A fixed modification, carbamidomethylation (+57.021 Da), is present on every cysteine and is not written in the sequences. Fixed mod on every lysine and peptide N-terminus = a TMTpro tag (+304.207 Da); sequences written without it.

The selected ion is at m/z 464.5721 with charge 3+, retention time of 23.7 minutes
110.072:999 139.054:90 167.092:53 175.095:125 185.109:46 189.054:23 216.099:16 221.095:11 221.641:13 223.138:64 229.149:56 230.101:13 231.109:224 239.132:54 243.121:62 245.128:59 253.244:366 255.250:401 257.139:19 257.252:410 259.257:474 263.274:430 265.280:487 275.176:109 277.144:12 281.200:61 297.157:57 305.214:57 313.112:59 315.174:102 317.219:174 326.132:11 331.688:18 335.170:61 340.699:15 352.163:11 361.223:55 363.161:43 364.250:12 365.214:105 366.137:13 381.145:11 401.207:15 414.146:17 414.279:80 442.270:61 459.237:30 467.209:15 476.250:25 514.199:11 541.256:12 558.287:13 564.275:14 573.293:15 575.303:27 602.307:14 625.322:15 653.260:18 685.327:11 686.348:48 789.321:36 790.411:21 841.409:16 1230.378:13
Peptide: HCSQVDSVR
Confidence: 0.90
Not ruled out: nothing close
Modified residues: only the fixed ones
Elemental formula: C50[13C]7H95N17[15N]2O19S
Calculated mass: 1390.6948 Da
Error: -0.2 ppm
Intensity explained: 24%
Backbone bonds with an ion: 4 of 8
From protein: Src substrate cortactin (Cttn, G3HQ69)
Location: 111-119
Taxon: Cricetulus griseus
Precursor neutral mass: 1390.694 Da
Order not shown by the fragments: S3-V5, S7-R9
What each peak is:
| m/z | ion |
|---|---|
| 361.22 | y3 |
| 476.25 | y4 |
| 790.41 | y7 |
| 442.27 | b1 |
| 221.64 | b1(2+) |
| 602.31 | b2 |
| 558.29 | y5-NH3 |
| 686.35 | y6-NH3 |
| 467.21 | y8-NH3(2+) |
| 414.28 | a1 |
| 401.21 | int(VDSV) |
| 110.07 | Imm-H |
| 305.21 | intact tag |

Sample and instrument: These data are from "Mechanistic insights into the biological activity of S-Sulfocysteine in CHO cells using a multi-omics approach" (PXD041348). Source organism: Cricetulus griseus. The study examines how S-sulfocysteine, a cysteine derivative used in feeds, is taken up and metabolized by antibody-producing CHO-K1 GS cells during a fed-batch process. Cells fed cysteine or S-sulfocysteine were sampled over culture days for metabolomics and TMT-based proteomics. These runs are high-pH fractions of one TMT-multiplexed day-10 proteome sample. Recorded for this sample: run type: fraction series; strain: CHO-K1 GS; material: cells; extract: tryptic peptides, high pH reversed-phase fraction; fraction: fraction 3. Digest: trypsin. The instrument in this experiment was timsTOF Pro.